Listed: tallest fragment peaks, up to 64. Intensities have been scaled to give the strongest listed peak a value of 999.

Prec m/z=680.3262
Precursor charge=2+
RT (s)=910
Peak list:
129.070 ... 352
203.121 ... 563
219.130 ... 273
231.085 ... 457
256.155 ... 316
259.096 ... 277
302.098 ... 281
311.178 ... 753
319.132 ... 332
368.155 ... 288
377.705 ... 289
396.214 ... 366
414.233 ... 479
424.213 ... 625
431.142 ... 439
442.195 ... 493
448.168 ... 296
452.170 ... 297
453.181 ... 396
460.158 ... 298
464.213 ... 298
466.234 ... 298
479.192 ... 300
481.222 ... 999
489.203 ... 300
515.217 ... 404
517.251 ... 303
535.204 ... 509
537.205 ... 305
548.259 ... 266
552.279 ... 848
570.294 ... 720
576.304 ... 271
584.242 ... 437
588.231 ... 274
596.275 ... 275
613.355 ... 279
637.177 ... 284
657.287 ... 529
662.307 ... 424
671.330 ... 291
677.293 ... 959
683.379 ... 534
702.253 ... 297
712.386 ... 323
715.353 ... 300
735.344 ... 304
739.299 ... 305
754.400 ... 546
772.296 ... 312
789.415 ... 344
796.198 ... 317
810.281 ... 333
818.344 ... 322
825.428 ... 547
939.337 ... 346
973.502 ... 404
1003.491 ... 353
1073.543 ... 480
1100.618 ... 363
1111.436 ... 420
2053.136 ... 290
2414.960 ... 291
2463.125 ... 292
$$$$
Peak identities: 448.168 [y4]; 535.204 [y5]; 677.293 [y7]; 570.294 [b6]; 683.379 [b7]; 754.400 [b8]; 825.428 [b9]; 302.098 [y3-H2O]; 431.142 [y4-NH3]; 588.231 [y6-H2O]; 424.213 [b4-H2O]; 552.279 [b6-H2O]; 671.330 [p-H2O^2+]
What it could be:
- EQAIGAIAASQEDG - 0.90
Elemental formula: C55H90N16O24
Theoretical neutral mass: 1358.6314 Da
Explained intensity: 27%
Bond coverage: 5 of 13
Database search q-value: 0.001
Protein: Plexin-C1 (PLXNC1, O60486)
Residues: 43-56

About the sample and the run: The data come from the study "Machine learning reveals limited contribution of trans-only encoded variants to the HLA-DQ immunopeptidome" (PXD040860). The sample under study is from Homo sapiens. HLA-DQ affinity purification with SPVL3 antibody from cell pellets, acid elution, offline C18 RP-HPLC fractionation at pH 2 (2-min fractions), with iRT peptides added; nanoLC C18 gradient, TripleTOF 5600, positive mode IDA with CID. Sample details: run type: fraction series; strain: IHW09031; material: HLA-homozygous B lymphoblastoid cells; medium: RPMI with 15% fetal bovine serum and sodium pyruvate; extract: HLA-DQ-bound peptides (SPVL3 antibody affinity eluate); fraction: RP-HPLC fraction 18. No protease was used to prepare these peptides. Data acquired on TripleTOF 5600.